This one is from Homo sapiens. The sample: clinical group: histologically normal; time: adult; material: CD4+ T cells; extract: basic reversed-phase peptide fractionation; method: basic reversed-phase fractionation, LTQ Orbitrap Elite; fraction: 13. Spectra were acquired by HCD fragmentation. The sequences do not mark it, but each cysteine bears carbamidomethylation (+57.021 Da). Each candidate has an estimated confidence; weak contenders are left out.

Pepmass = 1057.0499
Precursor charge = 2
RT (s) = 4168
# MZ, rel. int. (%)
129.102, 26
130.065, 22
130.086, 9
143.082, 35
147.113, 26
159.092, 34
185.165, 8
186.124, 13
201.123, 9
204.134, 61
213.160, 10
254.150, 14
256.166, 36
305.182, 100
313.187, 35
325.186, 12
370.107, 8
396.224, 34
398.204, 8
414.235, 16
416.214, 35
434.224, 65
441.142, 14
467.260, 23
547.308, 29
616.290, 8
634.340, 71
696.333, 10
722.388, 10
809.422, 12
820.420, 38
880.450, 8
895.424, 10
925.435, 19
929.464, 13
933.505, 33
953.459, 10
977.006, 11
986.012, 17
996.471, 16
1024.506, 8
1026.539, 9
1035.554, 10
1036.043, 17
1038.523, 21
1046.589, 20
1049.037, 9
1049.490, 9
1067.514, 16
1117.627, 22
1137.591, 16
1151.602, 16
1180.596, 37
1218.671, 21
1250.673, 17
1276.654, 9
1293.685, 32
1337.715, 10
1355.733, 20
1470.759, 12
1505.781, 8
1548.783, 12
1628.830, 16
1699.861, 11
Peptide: [Carbamyl]-VLGTASADHTALLWSIETGK
Confidence in the match: 99%
Monoisotopic mass: 2112.0851 Da; Precursor error: +0.1 ppm; Bond coverage: 18 of 19; From protein: WD repeat-containing protein 37 (WDR37, Q9Y2I8); Location: 171-190; Protein's organism: Homo sapiens; Observed mass: 2112.085 Da; Residues the ladder does not order: S6-A7
Ion assignments: 129.10 y1-H2O, 130.09 y1-NH3, 143.08 b1, 147.11 y1, 159.09 immonium W, 186.12 y2-H2O, 201.12 int SI, 204.13 y2, 256.17 b2, 305.18 y3, 313.19 b3, 396.22 b4-H2O, 414.24 b4, 416.21 y4-H2O, 434.22 y4, 467.26 b5-H2O, 547.31 y5, 634.34 y6, 820.42 y7, 895.42 b9, 929.46 y18²⁺, 933.51 y8, 977.01 y19-H2O²⁺, 986.01 y19²⁺, 996.47 b10, 1046.59 y9, 1067.51 b11, 1117.63 y10, 1180.60 b12, 1218.67 y11, 1293.69 b13, 1337.72 y12-H2O, 1355.73 y12, 1470.76 y13, 1548.78 b15-H2O, 1628.83 y15, 1699.86 y16